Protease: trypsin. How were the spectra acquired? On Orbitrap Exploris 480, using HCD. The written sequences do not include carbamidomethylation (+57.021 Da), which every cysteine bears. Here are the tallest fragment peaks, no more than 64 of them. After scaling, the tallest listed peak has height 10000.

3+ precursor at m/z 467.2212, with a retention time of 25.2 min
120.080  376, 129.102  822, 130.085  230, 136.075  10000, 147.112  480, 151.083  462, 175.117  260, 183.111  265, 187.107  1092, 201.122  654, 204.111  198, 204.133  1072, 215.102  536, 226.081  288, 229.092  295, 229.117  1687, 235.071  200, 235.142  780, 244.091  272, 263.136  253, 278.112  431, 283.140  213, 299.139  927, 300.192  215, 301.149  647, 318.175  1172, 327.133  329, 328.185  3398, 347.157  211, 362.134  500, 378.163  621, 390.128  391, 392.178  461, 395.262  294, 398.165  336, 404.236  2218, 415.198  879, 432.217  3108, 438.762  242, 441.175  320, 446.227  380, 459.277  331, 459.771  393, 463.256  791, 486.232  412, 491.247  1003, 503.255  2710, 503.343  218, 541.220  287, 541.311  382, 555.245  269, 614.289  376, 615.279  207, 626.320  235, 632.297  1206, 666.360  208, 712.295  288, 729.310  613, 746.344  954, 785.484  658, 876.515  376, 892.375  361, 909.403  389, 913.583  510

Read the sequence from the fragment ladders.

Precursor: m/z 467.2212; charge: 3+; neutral mass: 1398.642 Da.

y ladder, read from the C-terminal end, beginning with water plus a proton (19.018):
y1 147.112: +128.094 = K
y2 204.133: +57.021 = G
y3 318.175: +114.042 = N
y4 432.217: +114.042 = N
y5 503.255: +71.038 = A
y6 632.297: +129.042 = E
y7 746.344: +114.047 = N
y8 909.403: +163.059 = Y
From the final y ion to the full peptide (MH+): 490.25 = residues not identified by this step

From the N-terminus, the b series, with one proton (1.007) as its origin:
b2 229.117: +228.110 = a gap that may be D + L/I, or E + V, or M + P (this step gives no order)
b3 328.185: +99.068 = V
b4 491.247: +163.062 = Y

Putting the steps together: <228.110>VYYNEANNGK. This is not a full sequence.

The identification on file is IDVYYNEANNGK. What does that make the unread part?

228.110 = ID (calculated 228.111)
The whole peptide comes to 1398.642 Da, against 1398.642 measured.

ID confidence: near certain
Matched peaks:
147.112 → y1
204.133 → y2
318.175 → y3
432.217 → y4
503.255 → y5
632.297 → y6
746.344 → y7
909.403 → y8
229.117 → b2
328.185 → b3
491.247 → b4
129.102 → y1-18
130.085 → y1-17
187.107 → y2-17
301.149 → y3-17
486.232 → y5-17
614.289 → y6-18
729.310 → y7-17
892.375 → y8-17
201.122 → a2
300.192 → a3
463.256 → a4
215.102 → DV internal
226.081 → NE-18 internal
229.092 → NN internal
235.142 → VY-28 internal
244.091 → NE internal
263.136 → VY internal
278.112 → YN internal
299.139 → YY-28 internal
327.133 → YY internal
378.163 → DVY internal
441.175 → YYN internal
136.075 → immonium Y